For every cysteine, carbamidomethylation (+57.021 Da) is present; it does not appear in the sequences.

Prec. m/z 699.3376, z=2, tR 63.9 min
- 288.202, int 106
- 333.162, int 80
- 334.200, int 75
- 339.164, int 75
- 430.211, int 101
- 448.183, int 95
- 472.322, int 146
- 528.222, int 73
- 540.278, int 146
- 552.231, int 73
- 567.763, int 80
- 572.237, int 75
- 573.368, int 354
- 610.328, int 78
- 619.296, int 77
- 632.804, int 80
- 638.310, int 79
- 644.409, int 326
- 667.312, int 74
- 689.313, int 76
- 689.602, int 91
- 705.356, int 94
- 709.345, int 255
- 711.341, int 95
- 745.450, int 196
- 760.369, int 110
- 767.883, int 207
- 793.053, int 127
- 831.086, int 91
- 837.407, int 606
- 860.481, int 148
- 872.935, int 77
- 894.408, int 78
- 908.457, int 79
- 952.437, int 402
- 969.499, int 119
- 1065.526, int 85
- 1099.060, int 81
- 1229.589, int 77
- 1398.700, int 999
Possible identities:
  FGGALDGAAQEFSK	0.90
Mods: none
Monoisotopic mass: 1396.6623 Da
Precursor mass error: -1.2 ppm
Backbone bonds with an ion: 5 of 13
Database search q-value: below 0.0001
Protein: Probable ATP-citrate synthase subunit 1 (SPBC1703.07, Q9P7W3)
Protein's organism: Schizosaccharomyces pombe
Residues the ladder does not order: F1-A4, G7-A8, Q10-K14
What each peak is: 638.31 y_5 | 709.35 y_6 | 837.41 y_8 | 952.44 y_9 | 1065.53 y_10 | 333.16 b_4 | 689.31 b_8 | 760.37 b_9

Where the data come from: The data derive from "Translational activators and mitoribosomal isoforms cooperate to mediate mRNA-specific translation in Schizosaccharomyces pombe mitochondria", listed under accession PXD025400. The sample originates from Schizosaccharomyces pombe 927. Sample details: material: mitochondria; extract: anti-cMyc immunoprecipitate. The digesting enzyme was trypsin. Note that the instrument was timsTOF Pro.